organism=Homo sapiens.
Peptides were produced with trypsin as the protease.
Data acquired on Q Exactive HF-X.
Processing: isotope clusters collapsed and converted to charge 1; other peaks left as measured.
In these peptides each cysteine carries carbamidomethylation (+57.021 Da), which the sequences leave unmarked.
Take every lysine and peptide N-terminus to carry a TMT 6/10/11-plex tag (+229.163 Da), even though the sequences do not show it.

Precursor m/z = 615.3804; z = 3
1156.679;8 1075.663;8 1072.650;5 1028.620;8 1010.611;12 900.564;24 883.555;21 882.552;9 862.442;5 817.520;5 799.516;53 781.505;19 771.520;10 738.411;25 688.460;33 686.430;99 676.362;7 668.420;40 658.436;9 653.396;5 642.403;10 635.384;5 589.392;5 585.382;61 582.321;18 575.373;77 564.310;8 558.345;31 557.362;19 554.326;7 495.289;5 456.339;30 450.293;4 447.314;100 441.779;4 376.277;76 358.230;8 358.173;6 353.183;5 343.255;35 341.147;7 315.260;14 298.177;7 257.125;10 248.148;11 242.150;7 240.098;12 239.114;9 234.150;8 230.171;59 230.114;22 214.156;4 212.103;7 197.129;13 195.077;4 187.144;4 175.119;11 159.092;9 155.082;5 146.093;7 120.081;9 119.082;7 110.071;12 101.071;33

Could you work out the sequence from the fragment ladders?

From precursor m/z 615.3804 and charge 3+, the neutral mass comes to 1843.119 Da.

Take water plus a proton (19.018) as the start and read the y series from the C-terminus:
y1 376.277: +357.259 = K(+229.16)
y2 447.314: +71.037 = A
y3 575.373: +128.059 = Q
y4 688.460: +113.087 = L/I
Mass difference, last y ion to MH+: 1155.67 = a gap that this step does not resolve

b ladder, read from the N-terminal end, beginning with a proton (1.007):
b1 343.255: +342.248 = L/I with the terminal +229.16
b2 456.339: +113.084 = L/I
b3 585.382: +129.043 = E
b4 686.430: +101.048 = T
b5 799.516: +113.086 = L/I
b6 900.564: +101.048 = T
b7 1028.620: +128.056 = Q
b8 1156.679: +128.059 = Q

The matched peptide reads IIETLTQQLQAK and has a calculated mass of 1843.118 Da. The masses do not tell L from I, so that choice is not read from the ladders.

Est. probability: 99%
Fragment matches: y2 = 447.314 | b4 = 686.430 | y3 = 575.373 | y1 = 376.277 | b3 = 585.382 | tag ion = 230.171 | b5 = 799.516 | b4-H2O = 668.420 | b1 = 343.255 | imm. Q = 101.071 | y4 = 688.460 | y3-NH3 = 558.345 | b2 = 456.339 | b6 = 900.564 | int(TQ) = 230.114 | y3-H2O = 557.362 | b5-H2O = 781.505 | a1 = 315.260 | b7-H2O = 1010.611 | a5 = 771.520 | int(QQ) = 257.125 | b6-H2O = 882.552 | a4 = 658.436 | b7 = 1028.620 | b8 = 1156.679 | int(TQ-H2O) = 212.103 | int(QL) = 242.150 | int(TQQ) = 358.173 | int(QL-CO) = 214.156